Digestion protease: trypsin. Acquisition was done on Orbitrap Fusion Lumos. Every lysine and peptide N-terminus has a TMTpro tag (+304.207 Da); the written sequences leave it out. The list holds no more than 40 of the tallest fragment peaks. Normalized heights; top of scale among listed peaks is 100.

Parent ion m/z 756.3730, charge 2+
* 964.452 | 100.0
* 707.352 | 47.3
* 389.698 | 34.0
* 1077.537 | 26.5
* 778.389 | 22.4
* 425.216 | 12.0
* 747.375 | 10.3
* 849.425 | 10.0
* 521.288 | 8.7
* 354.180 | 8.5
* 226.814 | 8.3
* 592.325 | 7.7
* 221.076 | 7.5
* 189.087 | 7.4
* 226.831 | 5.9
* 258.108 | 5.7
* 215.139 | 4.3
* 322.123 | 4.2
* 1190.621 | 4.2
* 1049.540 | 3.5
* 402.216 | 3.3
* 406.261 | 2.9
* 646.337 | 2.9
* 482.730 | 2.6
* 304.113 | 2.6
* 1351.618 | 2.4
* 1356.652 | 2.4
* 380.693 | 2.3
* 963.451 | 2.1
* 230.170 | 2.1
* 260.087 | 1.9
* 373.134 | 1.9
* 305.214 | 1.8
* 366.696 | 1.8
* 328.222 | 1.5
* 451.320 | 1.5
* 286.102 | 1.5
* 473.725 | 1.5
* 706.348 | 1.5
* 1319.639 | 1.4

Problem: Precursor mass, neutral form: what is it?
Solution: By the relation M = (m/z − 1.00728) × 2, M is 1510.731 Da.

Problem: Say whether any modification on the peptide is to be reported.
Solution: No modification to report.

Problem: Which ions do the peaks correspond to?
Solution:
m/z 221.076: y_2 +SD
m/z 322.123: y_3 +T
m/z 406.261: b_1 +T
m/z 521.288: b_2 +D
m/z 592.325: b_3 +A
m/z 707.352: b_4 +D
m/z 778.389: b_5 +A
m/z 849.425: b_6 +A
m/z 964.452: b_7 +D
m/z 1077.537: b_8 +L
m/z 1190.621: b_9 +I
m/z 304.113: y_3-H2O
m/z 1049.540: a_8
m/z 189.087: int TS
m/z 215.139: int IT
m/z 258.108: int ADA
m/z 328.222: int LIT
m/z 373.134: int DADA
m/z 305.214: cleaved tag

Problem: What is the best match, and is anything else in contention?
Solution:
* TDADAADLITSD, 99%